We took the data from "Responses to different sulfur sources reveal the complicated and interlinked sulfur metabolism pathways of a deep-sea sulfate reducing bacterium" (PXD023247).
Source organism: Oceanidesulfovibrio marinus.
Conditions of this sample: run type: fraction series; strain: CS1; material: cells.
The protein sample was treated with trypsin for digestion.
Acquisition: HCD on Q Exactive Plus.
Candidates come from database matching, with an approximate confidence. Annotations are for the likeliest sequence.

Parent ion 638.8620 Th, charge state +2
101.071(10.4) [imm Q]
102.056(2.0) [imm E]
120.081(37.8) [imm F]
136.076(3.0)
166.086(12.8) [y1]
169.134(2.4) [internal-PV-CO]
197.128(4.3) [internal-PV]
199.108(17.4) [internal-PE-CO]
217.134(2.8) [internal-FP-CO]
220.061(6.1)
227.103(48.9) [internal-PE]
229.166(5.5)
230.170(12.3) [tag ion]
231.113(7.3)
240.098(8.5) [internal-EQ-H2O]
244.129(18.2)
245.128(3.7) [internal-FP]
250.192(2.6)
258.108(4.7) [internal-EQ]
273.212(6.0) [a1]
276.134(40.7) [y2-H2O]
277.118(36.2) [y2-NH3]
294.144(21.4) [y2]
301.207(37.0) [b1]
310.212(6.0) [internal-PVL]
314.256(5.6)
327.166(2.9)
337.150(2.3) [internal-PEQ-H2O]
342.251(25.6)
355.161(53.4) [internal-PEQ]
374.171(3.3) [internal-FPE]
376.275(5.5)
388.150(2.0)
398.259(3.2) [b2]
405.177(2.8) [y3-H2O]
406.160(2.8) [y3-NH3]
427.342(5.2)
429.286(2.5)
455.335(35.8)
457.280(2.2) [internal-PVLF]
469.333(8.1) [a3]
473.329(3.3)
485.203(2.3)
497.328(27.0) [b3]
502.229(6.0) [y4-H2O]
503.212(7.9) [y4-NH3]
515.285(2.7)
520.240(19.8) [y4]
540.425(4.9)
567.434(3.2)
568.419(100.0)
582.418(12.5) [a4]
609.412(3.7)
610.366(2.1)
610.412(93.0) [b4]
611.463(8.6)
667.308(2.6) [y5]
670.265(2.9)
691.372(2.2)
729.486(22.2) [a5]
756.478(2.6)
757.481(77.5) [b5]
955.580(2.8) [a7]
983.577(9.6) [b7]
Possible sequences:
#1 (+229.16)-APVLFPEQF (confident)
Molecular formula: C60[13C]4H94N11[15N]O15
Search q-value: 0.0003
Taxon: Oceanidesulfovibrio marinus
Termini: one end was not made by the enzyme